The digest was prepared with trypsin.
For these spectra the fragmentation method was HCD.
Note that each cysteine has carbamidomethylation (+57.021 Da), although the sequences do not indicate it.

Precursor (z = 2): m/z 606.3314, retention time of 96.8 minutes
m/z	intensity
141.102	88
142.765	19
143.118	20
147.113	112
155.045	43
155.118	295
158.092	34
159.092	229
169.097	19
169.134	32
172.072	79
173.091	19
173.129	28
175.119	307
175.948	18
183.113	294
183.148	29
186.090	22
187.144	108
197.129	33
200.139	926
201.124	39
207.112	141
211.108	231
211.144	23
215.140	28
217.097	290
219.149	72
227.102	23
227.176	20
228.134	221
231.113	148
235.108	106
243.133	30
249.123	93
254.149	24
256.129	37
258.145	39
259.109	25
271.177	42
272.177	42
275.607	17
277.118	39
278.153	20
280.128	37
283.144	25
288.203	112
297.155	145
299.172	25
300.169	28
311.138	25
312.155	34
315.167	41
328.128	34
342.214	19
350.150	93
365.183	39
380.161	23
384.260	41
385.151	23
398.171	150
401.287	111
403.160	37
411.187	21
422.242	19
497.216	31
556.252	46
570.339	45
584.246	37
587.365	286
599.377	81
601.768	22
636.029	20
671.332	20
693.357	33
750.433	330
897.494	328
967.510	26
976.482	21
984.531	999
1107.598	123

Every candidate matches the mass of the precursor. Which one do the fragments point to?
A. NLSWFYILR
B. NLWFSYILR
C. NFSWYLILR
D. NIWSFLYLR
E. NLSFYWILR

Candidate E. Matches among the b and y ions: 7 for A, 5 for B, 3 for C, 4 for D and 9 for E.

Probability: 0.99
Peak labels:
  158.092 y1-NH3+
  159.092 imm(W)
  173.129 LS-CO internal
  175.119 y1+
  183.113 LS-H2O internal
  200.139 a2+
  201.124 LS internal
  207.112 SF-CO internal
  211.108 b2-NH3+
  217.097 SF-H2O internal
  227.176 IL internal
  228.134 b2+
  235.108 SF internal
  271.177 y2-NH3+
  272.177 WI-CO internal
  283.144 FY-CO internal
  288.203 y2+
  297.155 b3-H2O+
  300.169 WI internal
  311.138 FY internal
  315.167 b3+
  350.150 YW internal
  380.161 SFY-H2O internal
  384.260 y3-NH3+
  398.171 SFY internal
  401.287 y3+
  497.216 FYW internal
  570.339 y4-NH3+
  587.365 y4+
  750.433 y5+
  897.494 y6+
  967.510 y7-NH3+
  984.531 y7+